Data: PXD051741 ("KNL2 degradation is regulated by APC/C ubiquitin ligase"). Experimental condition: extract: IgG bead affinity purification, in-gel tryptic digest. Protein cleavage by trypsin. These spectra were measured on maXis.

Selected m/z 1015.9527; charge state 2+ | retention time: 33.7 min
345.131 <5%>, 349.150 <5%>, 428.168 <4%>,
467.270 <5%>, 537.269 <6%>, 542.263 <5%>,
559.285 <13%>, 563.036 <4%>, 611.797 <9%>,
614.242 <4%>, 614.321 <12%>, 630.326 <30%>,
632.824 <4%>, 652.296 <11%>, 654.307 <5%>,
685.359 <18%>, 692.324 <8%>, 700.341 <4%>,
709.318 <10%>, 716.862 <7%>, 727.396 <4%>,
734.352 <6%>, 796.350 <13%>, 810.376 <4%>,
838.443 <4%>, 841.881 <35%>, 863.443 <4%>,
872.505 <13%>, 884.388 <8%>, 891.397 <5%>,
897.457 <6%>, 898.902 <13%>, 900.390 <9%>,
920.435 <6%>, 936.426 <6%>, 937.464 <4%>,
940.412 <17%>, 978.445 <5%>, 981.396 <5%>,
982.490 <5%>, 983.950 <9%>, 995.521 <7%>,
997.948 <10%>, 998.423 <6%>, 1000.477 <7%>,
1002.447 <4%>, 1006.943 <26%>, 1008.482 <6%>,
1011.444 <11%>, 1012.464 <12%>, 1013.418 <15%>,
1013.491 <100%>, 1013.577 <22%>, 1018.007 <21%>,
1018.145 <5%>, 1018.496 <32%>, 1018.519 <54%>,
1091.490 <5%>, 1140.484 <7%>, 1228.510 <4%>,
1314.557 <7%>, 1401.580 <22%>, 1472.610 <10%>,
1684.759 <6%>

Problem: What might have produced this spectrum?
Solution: YANPLASSSEAGSSGN[Deamidated]GM[Oxidation]VSK
Chance of being right: 98%

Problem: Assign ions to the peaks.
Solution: b3 (349.15), y5 (537.27), b5-NH3 (542.26), b5 (559.29), b6 (630.33), y6 (652.30), y7 (709.32), y8 (796.35), y18 2+ (841.88), y19 2+ (898.90), y10 (940.41), precursor-CH4SO 2+ (983.95), b10-H2O (1002.45), precursor-H2O 2+ (1006.94), y11 (1011.44), b11 (1091.49), y12 (1140.48), y14 (1314.56), y15 (1401.58), y16 (1472.61)

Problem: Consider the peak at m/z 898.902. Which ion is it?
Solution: m/z 898.902 is labelled y19 2+, which refers to the last 19 residues (NPLASSSEAGSSGNGMVSK), charge 2+.

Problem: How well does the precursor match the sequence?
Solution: m/z calculated: 1015.9522. Resulting error: +0.5 ppm.

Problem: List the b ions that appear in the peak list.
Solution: b3, b5, b6 and b11.

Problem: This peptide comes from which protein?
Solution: Appr-1-p processing enzyme family protein (At1g69340, Q94JV1), residues 56 to 76; it is shared, with other genes numbering 2.